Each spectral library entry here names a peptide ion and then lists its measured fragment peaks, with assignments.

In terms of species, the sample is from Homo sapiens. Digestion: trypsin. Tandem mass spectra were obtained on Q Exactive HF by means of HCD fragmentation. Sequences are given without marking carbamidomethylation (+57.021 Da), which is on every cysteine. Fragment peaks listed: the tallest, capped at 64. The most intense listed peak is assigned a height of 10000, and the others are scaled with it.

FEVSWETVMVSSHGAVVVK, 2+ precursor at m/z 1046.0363
103.665	528
120.081	1447 Imm-F
129.103	622 y1-H2O
138.056	547
147.114	1099 y1
157.134	838
159.092	511 Imm-W
175.119	1576
185.128	1550
186.088	726
201.123	865 int TV
227.175	559
246.181	963 y2
249.123	1224 a2
274.119	547 int SW
277.119	4050 b2
284.196	973
303.096	947
345.248	750 y3
375.236	615
376.187	903 b3
403.166	608
445.208	698 b4-H2O
463.221	681 b4
522.306	1229
572.378	941 y6
585.265	551
631.285	537 b5-H2O
635.394	1049
638.329	733
689.275	530
750.420	516
769.361	698
796.474	824 y8
809.391	533
835.963	545
837.449	1951
861.384	486 b7-H2O
883.502	3130 y9
908.482	537
923.994	658
932.513	2673
933.010	10000
944.461	558
966.490	1847
972.462	1462
982.565	2098 y10
1037.528	2400 precursor-NH3++
1113.608	3994 y11
1166.580	1165
1198.569	592
1212.688	1497 y12
1213.676	637
1243.643	502
1281.587	1473
1313.733	2489 y13
1410.626	912
1442.768	2405 y14
1443.750	1455
1541.682	900
1595.714	1087
1628.847	822 y15
1715.866	944 y16
1746.799	538 b16
P(correct): 99%

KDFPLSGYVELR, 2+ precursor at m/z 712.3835
101.072	1523
102.055	1171 Imm-E
104.053	855
110.072	3363
120.081	5249 Imm-F
127.087	870
129.103	6165
130.087	1912
136.076	3509 Imm-Y
143.118	976
147.113	2950
159.092	1637
173.128	1410 int LS-CO
175.119	5124 y1
183.149	1072 int PL-CO
185.092	1324
201.124	1128 int LS
211.144	829 int PL
215.139	770
217.225	1298
217.246	751
218.151	812
226.119	2299 b2-H2O
227.102	938 b2-NH3
228.136	1651
244.130	1733 b2
244.165	792
272.172	888
278.153	793
285.133	1758
288.204	2215 y2
303.092	890
321.155	1539
372.226	2676
373.185	1220 b3-H2O
380.209	778
391.199	2980 b3
468.227	1040
517.286	1138 y9++
588.312	1825
590.825	1473 y10++
599.263	850
650.357	1377
684.395	1278
695.358	2044
703.344	1568
703.870	1344 precursor-NH3++
736.407	1637 y6
764.398	1179
779.400	931
823.435	3704 y7
832.388	1295
835.434	1296
936.512	1922 y8
947.486	1165
948.506	1151
1033.569	10000 y9
1046.510	985
1093.520	752
1136.565	865 b10
1180.639	2136 y10
1272.685	927
1276.622	870
1295.670	2419 y11
P(correct): 99%

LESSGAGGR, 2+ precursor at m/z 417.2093
101.072	1285
102.056	1946 Imm-E
110.072	2096
113.072	1281
115.087	2288
129.066	822
129.103	8360
130.050	1160
130.087	1330
136.076	924
141.066	2056
147.113	2015
158.093	1820 y1-NH3
159.113	874
169.061	1273
169.097	1215
171.113	1401
173.129	761
175.072	2047
175.119	9900 y1
185.093	841
186.088	2131 int GAG
213.088	829
214.119	2036
215.140	3804 a2
216.136	1199
216.917	3175
223.109	1204
242.113	2194
243.135	1950 b2
255.109	1359
262.151	1176
274.188	1006
288.204	1370
289.163	878 y3
301.128	793
303.092	1076
309.157	779
315.664	3327
327.166	1675
333.189	1553
346.975	2041
360.198	1074 y4
408.204	3186 precursor-H2O++
432.219	1037
445.253	2957
461.247	5403
501.765	1033
504.254	1294 y6
533.267	2485
556.279	775
560.318	1983
574.296	10000
584.343	1023
591.284	5794 y7
604.313	1230
605.328	820
619.329	778
630.323	2769
634.274	1074
647.349	4174
714.351	1674
720.330	1115 y8
721.314	1939
P(correct): 99%